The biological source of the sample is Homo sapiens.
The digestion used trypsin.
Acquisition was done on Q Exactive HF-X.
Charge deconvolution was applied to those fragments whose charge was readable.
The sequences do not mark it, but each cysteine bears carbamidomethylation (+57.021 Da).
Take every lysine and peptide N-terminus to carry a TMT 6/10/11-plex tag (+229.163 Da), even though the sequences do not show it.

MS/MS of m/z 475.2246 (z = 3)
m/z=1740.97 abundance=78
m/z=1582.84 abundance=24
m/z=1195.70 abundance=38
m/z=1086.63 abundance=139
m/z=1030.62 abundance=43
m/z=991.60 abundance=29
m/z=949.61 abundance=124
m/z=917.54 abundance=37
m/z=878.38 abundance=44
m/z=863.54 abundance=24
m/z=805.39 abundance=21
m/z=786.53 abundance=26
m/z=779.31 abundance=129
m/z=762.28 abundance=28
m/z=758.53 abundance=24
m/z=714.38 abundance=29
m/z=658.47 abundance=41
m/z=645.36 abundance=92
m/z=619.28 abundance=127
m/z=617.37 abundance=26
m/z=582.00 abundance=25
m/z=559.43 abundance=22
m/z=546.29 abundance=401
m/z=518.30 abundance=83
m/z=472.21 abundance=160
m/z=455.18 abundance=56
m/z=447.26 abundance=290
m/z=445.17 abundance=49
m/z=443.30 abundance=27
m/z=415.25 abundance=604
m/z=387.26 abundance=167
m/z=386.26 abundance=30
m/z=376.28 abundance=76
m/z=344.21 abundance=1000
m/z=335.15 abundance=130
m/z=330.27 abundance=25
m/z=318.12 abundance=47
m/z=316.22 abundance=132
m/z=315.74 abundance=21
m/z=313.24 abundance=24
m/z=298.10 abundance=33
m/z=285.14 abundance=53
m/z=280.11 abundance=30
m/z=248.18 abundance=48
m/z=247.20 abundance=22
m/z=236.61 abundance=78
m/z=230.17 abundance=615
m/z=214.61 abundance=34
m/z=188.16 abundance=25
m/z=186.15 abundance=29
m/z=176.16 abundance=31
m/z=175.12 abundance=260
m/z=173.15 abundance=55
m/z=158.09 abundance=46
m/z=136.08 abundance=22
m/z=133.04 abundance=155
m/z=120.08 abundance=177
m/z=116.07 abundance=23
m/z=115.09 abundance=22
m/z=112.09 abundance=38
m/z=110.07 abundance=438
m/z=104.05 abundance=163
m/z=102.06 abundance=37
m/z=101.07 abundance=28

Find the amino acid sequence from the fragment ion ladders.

The uncharged mass of the precursor at m/z 475.2246 (3+) is 1422.652 Da.

Here is the y series, read from the C-terminus and starting from water plus a proton (19.018):
y1 175.12: +156.10 = R
y2 335.15: +160.03 = C(+57.02)
y3 472.21: +137.06 = H
y4 619.28: +147.07 = F
y5 779.31: +160.03 = C(+57.02)
y6 878.38: +99.07 = V
What remains between the final y ion and the whole peptide (MH+)? 545.28 = a gap that may be C(+57.02) + R, after taking off the terminal +229.16 (this step gives no order)

b ions: N-terminus first, starting mass one proton (1.007):
b1 344.21: +343.20 = N with the terminal +229.16
b2 415.25: +71.04 = A
b3 546.29: +131.04 = M
b4 645.36: +99.07 = V
b5 805.39: +160.03 = C(+57.02)

With a calculated mass of 1422.652 Da, NAMVCFHCR is the matched peptide.

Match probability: 0.99
Interpreted peaks:
  344.21 b1+
  230.17 tag ion
  415.25 b2+
  110.07 immonium H
  546.29 b3+
  175.12 y1+
  120.08 immonium F
  387.26 a2+
  104.05 immonium M
  472.21 y3+
  133.04 immonium C(cam)
  316.22 a1+
  335.15 y2+
  779.31 y5+
  619.28 y4+
  645.36 b4+
  518.30 a3+
  236.61 y3++
  455.18 y3-NH3+
  285.14 int. FH
  445.17 int. CFH
  318.12 y2-NH3+
  158.09 y1-NH3+
  878.38 y6+
  112.09 immonium R-NH3
  298.10 int. HC
  762.28 y5-NH3+
  617.37 a4+
  805.39 b5+